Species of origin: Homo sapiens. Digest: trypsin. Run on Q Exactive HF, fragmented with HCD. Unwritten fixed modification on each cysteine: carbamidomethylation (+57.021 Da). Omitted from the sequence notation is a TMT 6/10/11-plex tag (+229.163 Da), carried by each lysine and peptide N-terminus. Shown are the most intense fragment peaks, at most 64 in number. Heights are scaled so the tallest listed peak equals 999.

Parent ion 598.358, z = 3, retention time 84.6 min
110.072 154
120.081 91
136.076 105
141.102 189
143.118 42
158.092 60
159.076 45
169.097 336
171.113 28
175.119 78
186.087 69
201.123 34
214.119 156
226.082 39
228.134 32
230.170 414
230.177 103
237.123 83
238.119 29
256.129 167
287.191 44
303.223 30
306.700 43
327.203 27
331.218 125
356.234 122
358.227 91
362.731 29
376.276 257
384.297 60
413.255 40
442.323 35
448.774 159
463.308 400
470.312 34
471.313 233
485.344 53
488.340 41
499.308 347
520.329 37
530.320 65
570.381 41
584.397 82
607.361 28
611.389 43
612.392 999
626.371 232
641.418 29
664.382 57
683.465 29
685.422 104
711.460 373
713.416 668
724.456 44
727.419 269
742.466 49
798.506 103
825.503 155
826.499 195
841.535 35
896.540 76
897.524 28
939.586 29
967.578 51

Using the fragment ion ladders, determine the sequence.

Precursor at m/z 598.358 and 3+, hence neutral mass 1792.052 Da.

y series read C-terminus first; origin at water plus a proton (19.018):
y1 376.276: +357.258 = K(+229.16)
y2 463.308: +87.032 = S
y3 626.371: +163.063 = Y
y4 727.419: +101.048 = T
y6 897.524: +170.105 = possibly A + V, or G + L/I
Remainder from the last y ion to MH+: 895.54 = a gap, not read here

b ladder as read from the N-terminus, with a proton (1.007) as the base:
b1 331.218: +330.211 = T with the terminal +229.16
b3 499.308: +168.090 = possibly A + P
b4 612.392: +113.084 = L/I
b5 711.460: +99.068 = V
b6 825.503: +114.043 = N
b7 896.540: +71.037 = A
b8 967.578: +71.038 = A

Joining the ladders at b 967.578 and y 727.419: 99.07 = V

So far the sequence reads T(168.090 Da)LVNAAVTYSK, with masses in place of the unread parts. L stands for leucine or isoleucine, which have the same mass.

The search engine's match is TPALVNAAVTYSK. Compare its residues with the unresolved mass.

168.090 Da is PA, whose residues add up to 168.090.
Calculated mass 1792.050 Da; observed 1792.052 Da.

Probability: 99%
Annotated peaks: y1 at 376.276, y2 at 463.308, y3 at 626.371, y4 at 727.419, y6 at 897.524, b1 at 331.218, b3 at 499.308, b4 at 612.392, b5 at 711.460, b6 at 825.503, b7 at 896.540, b8 at 967.578, a1 at 303.223, a3 at 471.313, a4 at 584.397, a5 at 683.465, a8 at 939.586, internal-PA-CO at 141.102, internal-AV-CO at 143.118, internal-NA-CO at 158.092, internal-PA at 169.097, internal-AV at 171.113, internal-NA at 186.087, internal-VT at 201.123, internal-VN at 214.119, internal-LVN at 327.203, Y immonium at 136.076, tag ion at 230.170